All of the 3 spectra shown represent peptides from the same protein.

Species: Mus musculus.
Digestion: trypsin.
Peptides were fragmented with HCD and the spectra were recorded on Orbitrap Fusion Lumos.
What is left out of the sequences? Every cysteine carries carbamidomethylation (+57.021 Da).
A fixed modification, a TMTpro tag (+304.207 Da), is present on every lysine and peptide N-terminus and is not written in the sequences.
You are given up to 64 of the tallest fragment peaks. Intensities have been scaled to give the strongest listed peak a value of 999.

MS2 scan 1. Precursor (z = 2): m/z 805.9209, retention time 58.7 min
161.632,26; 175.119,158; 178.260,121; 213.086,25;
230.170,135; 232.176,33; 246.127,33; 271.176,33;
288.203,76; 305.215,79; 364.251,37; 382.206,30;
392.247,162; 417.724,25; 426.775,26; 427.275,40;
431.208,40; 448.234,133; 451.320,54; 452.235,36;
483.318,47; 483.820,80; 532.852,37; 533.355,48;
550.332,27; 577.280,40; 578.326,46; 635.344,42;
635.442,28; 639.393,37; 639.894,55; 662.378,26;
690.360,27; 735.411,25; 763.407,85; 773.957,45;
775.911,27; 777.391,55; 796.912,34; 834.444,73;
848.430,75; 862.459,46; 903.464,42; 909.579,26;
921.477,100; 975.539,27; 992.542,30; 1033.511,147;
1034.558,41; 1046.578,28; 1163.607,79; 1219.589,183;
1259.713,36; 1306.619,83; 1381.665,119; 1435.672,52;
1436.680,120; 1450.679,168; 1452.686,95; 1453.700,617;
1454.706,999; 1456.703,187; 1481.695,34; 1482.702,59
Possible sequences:
* SWGQASLECLR (confidence 0.99)
Assignments: y1 = 175.119; y2-NH3 = 271.176; y2 = 288.203; intact tag = 305.215; a1 = 364.251; b1 = 392.247; y3-NH3 = 431.208; y3 = 448.234; a2 = 550.332; y4 = 577.280; b2 = 578.326; b3 = 635.344; y5 = 690.360; a4 = 735.411; b4 = 763.407; y6 = 777.391; parent-H2O^2 = 796.912; b5 = 834.444; y7 = 848.430; b6-H2O = 903.464; b6 = 921.477; y9 = 1033.511; b7 = 1034.558; b8 = 1163.607; y10 = 1219.589

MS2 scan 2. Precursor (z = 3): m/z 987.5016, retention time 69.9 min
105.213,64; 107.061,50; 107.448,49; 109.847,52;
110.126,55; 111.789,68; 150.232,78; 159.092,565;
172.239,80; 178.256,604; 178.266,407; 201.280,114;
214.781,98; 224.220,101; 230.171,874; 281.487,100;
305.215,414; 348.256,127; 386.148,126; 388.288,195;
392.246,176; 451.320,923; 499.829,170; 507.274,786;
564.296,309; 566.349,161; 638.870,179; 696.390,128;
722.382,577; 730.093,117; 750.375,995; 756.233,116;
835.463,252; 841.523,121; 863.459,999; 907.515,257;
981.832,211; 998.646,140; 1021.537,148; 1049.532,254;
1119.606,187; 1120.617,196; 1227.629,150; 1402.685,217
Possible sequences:
* SDGWLWCGTTTDYDKDK (confidence 0.99)
Assignments: imm W = 159.092; intact tag = 305.215; b1 = 392.246; y1 = 451.320; y3^2 = 499.829; b2 = 507.274; b3 = 564.296; y2 = 566.349; y5^2 = 638.870; y6^2 = 696.390; a4 = 722.382; b4 = 750.375; a5 = 835.463; b5 = 863.459; parent-NH3^3 = 981.832; y3 = 998.646; a6 = 1021.537; b6 = 1049.532; y15^2 = 1227.629

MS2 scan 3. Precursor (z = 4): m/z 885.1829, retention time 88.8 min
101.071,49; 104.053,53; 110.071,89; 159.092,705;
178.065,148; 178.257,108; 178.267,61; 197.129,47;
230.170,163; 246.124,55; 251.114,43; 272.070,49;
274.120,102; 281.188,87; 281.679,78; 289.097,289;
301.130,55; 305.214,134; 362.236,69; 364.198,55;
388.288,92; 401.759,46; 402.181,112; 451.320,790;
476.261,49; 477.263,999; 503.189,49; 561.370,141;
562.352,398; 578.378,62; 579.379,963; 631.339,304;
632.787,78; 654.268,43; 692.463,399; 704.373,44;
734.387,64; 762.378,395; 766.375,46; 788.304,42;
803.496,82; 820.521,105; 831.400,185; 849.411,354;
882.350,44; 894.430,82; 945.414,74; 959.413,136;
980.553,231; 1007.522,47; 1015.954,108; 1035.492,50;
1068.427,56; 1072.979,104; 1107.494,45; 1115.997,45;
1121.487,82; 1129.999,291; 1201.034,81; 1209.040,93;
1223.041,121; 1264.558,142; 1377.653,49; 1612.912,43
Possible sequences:
* GDPGMSWNDINCEHLNNWICQIQK (confidence 0.99)
Assignments: imm Q = 101.071; imm M = 104.053; imm H = 110.071; imm W = 159.092; int SW-CO = 246.124; int SW = 274.120; y2-NH3^2 = 281.679; int CQ = 289.097; int WN = 301.130; intact tag = 305.214; b1 = 362.236; int ICQ = 402.181; y1 = 451.320; b2 = 477.263; int SWND = 503.189; y2-H2O = 561.370; y2-NH3 = 562.352; y2 = 579.379; b4 = 631.339; y3 = 692.463; a5 = 734.387; b5 = 762.378; y4-NH3 = 803.496; y4 = 820.521; b6-H2O = 831.400; b6 = 849.411; b14^2 = 959.413; y5 = 980.553; b15^2 = 1015.954; b7 = 1035.492; b16^2 = 1072.979; b17-NH3^2 = 1121.487; b17^2 = 1129.999; b18^2 = 1223.041; b9 = 1264.558; b10 = 1377.653

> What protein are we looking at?
Macrophage mannose receptor 1 (Mrc1, Q61830).

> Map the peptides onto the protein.
SDGWLWCGTTTDYDKDK (188-204), GDPGMSWNDINCEHLNNWICQIQK (758-781), SWGQASLECLR (1254-1264).

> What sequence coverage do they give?
52 of 1456 amino acid residues (4%).